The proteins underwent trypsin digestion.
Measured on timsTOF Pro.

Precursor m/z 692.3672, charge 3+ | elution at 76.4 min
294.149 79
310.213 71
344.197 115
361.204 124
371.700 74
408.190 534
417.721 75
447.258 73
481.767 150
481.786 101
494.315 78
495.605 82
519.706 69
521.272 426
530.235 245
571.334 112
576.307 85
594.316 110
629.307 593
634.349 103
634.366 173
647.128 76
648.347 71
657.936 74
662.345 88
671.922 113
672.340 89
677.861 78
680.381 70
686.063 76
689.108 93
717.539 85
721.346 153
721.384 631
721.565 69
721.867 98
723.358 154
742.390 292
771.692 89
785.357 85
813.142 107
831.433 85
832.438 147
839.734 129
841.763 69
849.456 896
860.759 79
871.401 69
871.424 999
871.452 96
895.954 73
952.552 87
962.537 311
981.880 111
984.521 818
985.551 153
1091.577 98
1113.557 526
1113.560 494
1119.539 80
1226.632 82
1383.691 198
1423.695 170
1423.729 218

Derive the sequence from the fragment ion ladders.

The precursor m/z of 692.3672 at charge 3+ translates to a neutral mass of 2074.080 Da.

Stepping through the y ions from the C-terminus, beginning from water plus a proton (19.018):
y2 294.149: +275.131 = perhaps F + Q, or K + M(+15.99) (order unknown)
y3 408.190: +114.041 = N
y4 521.272: +113.082 = L/I
y5 634.366: +113.094 = L/I
y6 721.384: +87.018 = S
y7 849.456: +128.072 = Q
y8 962.537: +113.081 = L/I
y9 1091.577: +129.040 = E
From the last y ion up to MH+: 983.51 = a gap of unknown composition

Start at 1.007 (a proton) and follow the b series from the N-terminus:
b? 530.235: +529.228 = a gap of unknown composition
b? 629.307: +99.072 = V
b? 742.390: +113.083 = L/I
b? 871.424: +129.034 = E
b? 984.521: +113.097 = L/I
b? 1113.557: +129.036 = E
b? 1226.632: +113.075 = L/I

Partial sequence: [529.228]VLELELQSLLN[275.131]. Each L may be isoleucine.

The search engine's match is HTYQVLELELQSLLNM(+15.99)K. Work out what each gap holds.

HTYQ weighs 529.228, for the gap of 529.228.
M(+15.99)K weighs 275.130, for the gap of 275.131.
Calculated mass 2074.077 Da; observed 2074.080 Da.

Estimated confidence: secure
Fragment matches: 294.149 = y_2 | 361.204 = y_6^2 | 371.700 = b_6^2 | 408.190 = y_3 | 481.767 = y_8^2 | 521.272 = y_4 | 530.235 = b_4 | 594.316 = y_10-NH3^2 | 629.307 = b_5 | 634.366 = y_5 | 677.861 = b_11^2 | 721.384 = y_6 | 742.390 = b_6 | 831.433 = y_7-H2O | 832.438 = y_7-NH3 | 849.456 = y_7 | 871.424 = b_7 | 962.537 = y_8 | 984.521 = b_8 | 1091.577 = y_9 | 1113.557 = b_9 | 1226.632 = b_10 | 1423.729 = b_12-H2O